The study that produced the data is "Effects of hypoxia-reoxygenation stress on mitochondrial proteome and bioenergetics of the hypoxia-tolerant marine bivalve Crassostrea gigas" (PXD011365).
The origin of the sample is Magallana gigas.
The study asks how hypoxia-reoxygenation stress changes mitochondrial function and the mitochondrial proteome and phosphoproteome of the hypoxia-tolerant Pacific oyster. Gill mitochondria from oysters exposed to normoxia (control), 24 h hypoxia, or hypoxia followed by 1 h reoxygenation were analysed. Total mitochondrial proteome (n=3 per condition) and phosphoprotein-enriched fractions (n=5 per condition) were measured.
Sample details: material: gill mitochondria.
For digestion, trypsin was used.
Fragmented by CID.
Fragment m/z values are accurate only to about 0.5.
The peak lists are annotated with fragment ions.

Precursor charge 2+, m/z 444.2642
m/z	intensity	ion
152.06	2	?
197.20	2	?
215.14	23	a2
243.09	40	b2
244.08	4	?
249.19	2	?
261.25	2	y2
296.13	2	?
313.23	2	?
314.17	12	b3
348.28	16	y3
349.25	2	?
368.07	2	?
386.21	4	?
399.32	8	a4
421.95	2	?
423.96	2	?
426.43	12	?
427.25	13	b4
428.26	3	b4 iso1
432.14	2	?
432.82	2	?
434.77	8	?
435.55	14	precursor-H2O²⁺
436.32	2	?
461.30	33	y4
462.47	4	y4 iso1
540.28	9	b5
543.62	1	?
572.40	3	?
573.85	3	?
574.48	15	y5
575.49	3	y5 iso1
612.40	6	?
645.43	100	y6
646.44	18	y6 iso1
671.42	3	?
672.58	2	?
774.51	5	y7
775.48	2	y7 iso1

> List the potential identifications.
LEAIISNK
Conf.: confident
Alternatives: none

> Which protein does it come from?
Uncharacterized protein (CGI_10010194, K1QSA3), residues 599 to 606; the same sequence is also encoded elsewhere (other genes: 5).

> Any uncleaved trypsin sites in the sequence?
No missed sites.

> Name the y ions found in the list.
y2, y3, y4, y5, y6 and y7.